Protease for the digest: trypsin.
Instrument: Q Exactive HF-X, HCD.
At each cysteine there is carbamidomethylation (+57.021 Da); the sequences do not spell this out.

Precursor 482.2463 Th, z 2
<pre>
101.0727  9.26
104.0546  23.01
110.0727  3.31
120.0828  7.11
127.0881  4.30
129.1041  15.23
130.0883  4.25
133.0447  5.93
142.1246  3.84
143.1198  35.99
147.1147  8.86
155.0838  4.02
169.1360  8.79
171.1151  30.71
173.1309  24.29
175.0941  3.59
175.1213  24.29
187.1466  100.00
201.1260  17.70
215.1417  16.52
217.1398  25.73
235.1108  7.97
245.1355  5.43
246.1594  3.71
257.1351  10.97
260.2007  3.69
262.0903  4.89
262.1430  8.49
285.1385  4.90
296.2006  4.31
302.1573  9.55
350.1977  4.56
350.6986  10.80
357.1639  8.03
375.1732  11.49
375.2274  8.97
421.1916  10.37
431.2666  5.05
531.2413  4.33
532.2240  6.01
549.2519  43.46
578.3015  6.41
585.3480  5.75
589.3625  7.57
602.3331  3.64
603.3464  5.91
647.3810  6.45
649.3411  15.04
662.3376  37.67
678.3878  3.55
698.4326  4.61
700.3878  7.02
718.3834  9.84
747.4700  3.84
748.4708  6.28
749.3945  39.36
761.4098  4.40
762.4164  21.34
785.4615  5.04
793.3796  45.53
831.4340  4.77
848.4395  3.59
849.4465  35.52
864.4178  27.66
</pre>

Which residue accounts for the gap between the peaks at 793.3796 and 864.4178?
A gap of 71.0382 fits alanine (A), residue mass 71.0371.

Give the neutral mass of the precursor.
The expression (m/z − 1.00728) × 2 evaluates to 962.478 Da.

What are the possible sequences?
VAMIQMDR
Conf.: 0.99

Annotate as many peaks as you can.
101.0727 is Imm-Q, 104.0546 is Imm-M, 143.1198 is a2, 171.1151 is b2, 175.1213 is y1, 302.1573 is b3, 421.1916 is y3, 531.2413 is y4-H2O, 532.2240 is y4-NH3, 549.2519 is y4, 662.3376 is y5, 793.3796 is y6, 864.4178 is y7

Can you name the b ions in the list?
b2 and b3.

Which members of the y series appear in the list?
y1, y3, y4, y5, y6 and y7.

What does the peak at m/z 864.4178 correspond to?
The peak at m/z 864.4178 is y7: the last 7 residues (AMIQMDR), charge 1+.

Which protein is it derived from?
DNA polymerase I (polA, A0AAW9K2K1, Carnobacterium maltaromaticum), residues 816 to 823.